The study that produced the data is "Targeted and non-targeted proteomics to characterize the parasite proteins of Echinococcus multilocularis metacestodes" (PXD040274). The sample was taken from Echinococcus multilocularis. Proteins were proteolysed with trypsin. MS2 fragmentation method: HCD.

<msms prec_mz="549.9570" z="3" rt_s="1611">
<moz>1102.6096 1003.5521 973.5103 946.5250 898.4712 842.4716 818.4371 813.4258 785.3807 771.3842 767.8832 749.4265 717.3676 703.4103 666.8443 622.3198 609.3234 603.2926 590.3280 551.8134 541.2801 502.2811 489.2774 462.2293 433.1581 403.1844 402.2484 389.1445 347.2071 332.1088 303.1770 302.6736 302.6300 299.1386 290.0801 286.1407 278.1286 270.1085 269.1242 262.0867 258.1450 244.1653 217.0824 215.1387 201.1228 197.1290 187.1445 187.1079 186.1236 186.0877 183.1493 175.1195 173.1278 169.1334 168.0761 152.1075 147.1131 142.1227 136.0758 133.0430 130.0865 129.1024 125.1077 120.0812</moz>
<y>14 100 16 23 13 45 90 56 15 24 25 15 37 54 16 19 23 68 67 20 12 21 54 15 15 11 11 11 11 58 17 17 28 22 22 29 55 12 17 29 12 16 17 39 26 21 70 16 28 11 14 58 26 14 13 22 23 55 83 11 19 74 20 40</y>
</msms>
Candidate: LTTDDVGKDLTSVQR
Posterior probability: 99%
Modified residues: none
Molecular formula: C68H118N20O27
Monoisotopic mass: 1646.8475 Da
Mass error: +1.0 ppm
Explained intensity: 43%
Bond coverage: 14 of 14
Neutral mass: 1646.849 Da
Fragment assignments:
175.1195 → y1
187.1445 → a2
197.1290 → b2-H2O
215.1387 → b2
303.1770 → y2
332.1088 → internal TDD
402.2484 → y3
433.1581 → internal TTDD
489.2774 → y4
502.2811 → y9++
551.8134 → y10++
590.3280 → y5
609.3234 → y11++
666.8443 → y12++
703.4103 → y6
717.3676 → y13++
767.8832 → y14++
818.4371 → y7
946.5250 → y8
1003.5521 → y9
1102.6096 → y10